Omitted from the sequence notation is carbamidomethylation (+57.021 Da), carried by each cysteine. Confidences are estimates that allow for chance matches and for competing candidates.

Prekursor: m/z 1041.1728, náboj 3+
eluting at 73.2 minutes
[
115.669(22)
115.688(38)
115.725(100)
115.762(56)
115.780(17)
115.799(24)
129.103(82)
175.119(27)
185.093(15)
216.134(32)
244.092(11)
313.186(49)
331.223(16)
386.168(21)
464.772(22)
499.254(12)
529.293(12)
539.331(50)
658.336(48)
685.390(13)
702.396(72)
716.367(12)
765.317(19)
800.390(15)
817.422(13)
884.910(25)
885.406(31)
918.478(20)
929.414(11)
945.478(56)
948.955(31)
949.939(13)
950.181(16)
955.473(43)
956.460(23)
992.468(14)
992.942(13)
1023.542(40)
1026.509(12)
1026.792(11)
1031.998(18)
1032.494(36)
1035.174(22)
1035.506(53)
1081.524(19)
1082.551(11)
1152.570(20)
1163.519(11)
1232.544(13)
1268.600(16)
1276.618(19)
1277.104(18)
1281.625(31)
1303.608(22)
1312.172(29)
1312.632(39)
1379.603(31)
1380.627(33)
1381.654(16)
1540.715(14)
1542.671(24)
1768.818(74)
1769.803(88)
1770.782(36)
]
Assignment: AADQIAGQTFNDVGRFDEEEGVVNVERR - 90%
PTMs: none | Chemical formula: C131H205N41O48 | Calculated monoisotopic mass: 3120.4861 Da | Mass error: +3.4 ppm | Matched intensity: 20% | Backbone bonds with an ion: 10 of 27 | Observed mass: 3120.497 Da | Order not fixed by the main ion series: A1-D3, G7-D12, V13-D17, G21-E26
Annotation:
* 175.12 = y1
* 331.22 = y2
* 386.17 = b4
* 464.77 = y8^2
* 499.25 = b5
* 529.29 = y9^2
* 658.34 = y11^2
* 945.48 = y16^2
* 955.47 = y25^3
* 1035.17 = precursor-H2O^3
* 1035.51 = precursor-NH3^3
* 1276.62 = y22^2
* 1303.61 = y23-NH3^2

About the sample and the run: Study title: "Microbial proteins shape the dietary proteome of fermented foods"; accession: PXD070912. Sample conditions: material: tempeh; extract: SDS lysate, S-Trap tryptic peptides. The peptides result from digestion with trypsin. The peptide ions were fragmented by HCD; the mass spectrometer was Orbitrap Exploris 480.